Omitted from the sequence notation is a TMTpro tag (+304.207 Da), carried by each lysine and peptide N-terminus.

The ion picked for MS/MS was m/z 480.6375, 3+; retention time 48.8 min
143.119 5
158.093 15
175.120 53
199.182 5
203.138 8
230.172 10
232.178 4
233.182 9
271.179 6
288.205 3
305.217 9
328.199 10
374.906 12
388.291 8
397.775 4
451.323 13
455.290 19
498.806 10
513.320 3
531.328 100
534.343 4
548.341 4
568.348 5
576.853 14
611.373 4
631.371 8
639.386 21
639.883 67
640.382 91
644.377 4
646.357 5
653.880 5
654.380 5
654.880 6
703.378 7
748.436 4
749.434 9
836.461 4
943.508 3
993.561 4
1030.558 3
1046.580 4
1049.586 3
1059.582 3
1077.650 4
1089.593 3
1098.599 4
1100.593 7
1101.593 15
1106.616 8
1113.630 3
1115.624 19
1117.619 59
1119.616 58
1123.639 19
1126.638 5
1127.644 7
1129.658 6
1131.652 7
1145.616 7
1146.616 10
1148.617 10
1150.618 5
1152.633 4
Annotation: 175.120 y1, 288.205 y2, 531.328 y5, 646.357 y6, 703.378 y7, 397.775 b2^2, 455.290 b3^2, 498.806 b4^2, 548.341 b5^2, 576.853 b6^2, 158.093 y1-17, 271.179 y2-17, 328.199 y3-17, 513.320 y5-18, 305.217 cleaved tag
What it could be:
1) KGDSVGLR - near certain, 99%
Modified residues: only the fixed ones
Theoretical neutral mass: 1438.8753 Da
Precursor error: +10.7 ppm
Bond coverage: 7 of 7
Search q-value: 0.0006
Neutral mass: 1438.891 Da

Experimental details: Biological source: Mus musculus. The study examines how protein solubility changes in the mouse hippocampus during aging, profiling soluble and insoluble protein fractions. Samples from different ages and fractions were labelled with 18-plex TMT, pooled, and fractionated by basic pH reverse phase chromatography, so each run holds all conditions. Experimental condition: run type: fraction series; material: hippocampus; fraction: 1. Enzymatic digestion was performed using trypsin. Instrument = Orbitrap Exploris 480; fragmentation = HCD.